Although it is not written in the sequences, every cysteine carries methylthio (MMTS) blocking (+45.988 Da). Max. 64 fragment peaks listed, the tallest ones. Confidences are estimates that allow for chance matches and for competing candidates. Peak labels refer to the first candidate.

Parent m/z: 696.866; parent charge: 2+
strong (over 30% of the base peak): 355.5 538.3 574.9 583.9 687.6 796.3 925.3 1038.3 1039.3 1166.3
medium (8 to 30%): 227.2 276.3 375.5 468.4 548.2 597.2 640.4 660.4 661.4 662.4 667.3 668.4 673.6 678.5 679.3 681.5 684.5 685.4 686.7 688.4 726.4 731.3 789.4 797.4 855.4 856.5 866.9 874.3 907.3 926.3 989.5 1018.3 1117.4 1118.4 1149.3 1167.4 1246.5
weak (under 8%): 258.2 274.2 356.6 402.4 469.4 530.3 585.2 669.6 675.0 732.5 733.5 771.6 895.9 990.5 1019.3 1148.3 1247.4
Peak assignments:
y2 +EK: 276.3
y4 +YV: 538.3
y5 +E: 667.3
y6 +E: 796.3
y7 +E: 925.3
y8 +L: 1038.3
y9 +Q: 1166.3
y9²⁺: 583.9
y10²⁺ +L: 640.4
b2 +IL: 227.2
b4 +QL: 468.4
b5 +E: 597.2
b6 +E: 726.4
b7 +E: 855.4
b8 +Y: 1018.3
b9 +V: 1117.4
b10 +E: 1246.5
y7-H2O: 907.3
y9-H2O: 1148.3
y9-NH3: 1149.3
y9-H2O²⁺: 574.9
precursor-H2O²⁺: 687.6
b4 isotope: 469.4
y5 isotope: 668.4
y6 isotope: 797.4
b7 isotope: 856.5
y7 isotope: 926.3
b8 isotope: 1019.3
y8 isotope: 1039.3
b9 isotope: 1118.4
y9 isotope: 1167.4
b10 isotope: 1247.4
Possible sequences:
#1 ILQLEEEYVEK (almost certain, 99%)
Modified residues: none
Monoisotopic mass: 1391.7184 Da
Share of listed intensity explained: 73%
Source protein: T-complex protein 1 subunit gamma (BEMITA_LOCUS1302, A0A9P0EW69)
Protein positions: 270-280
Neutral mass: 1391.717 Da

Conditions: Organism: Bemisia tabaci. Experimental condition: material: whole adult insects; medium: cotton seedlings. enzyme=trypsin. Instrument used: LTQ Orbitrap Velos. The fragment scans are low resolution (about ±0.5 m/z).